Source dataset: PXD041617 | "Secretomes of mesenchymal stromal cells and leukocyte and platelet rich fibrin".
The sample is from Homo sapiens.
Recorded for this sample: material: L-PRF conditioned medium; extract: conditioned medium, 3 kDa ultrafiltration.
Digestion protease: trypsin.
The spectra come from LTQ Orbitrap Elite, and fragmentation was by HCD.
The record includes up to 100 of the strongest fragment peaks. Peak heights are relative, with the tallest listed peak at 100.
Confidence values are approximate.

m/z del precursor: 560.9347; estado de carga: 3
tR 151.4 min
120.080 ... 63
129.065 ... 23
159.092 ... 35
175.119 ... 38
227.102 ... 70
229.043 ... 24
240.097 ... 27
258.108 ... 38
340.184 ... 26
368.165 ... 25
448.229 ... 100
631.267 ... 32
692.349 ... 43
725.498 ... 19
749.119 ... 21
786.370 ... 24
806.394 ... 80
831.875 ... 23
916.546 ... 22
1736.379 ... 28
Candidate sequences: {"EQFPELMNMLWSR": 0.99}
Modifications: none
Molecular formula: C75H113N19O21S2
Theoretical neutral mass: 1679.7800 Da
Mass error: +1.4 ppm
Cleavages seen: 6 of 12
Observed mass: 1679.782 Da
Specificity: one end was not made by the enzyme
Residues the ladder does not order: E1-Q2, F3-E5, L6-M7, M9-L10, W11-S12
Fragment annotation:
mz,ion
175.119,y1
448.229,y3
692.349,y5
806.394,y6
258.108,b2
631.267,b5
240.097,b2-18
227.102,int. PE
340.184,int. PEL
120.080,immonium F
159.092,immonium W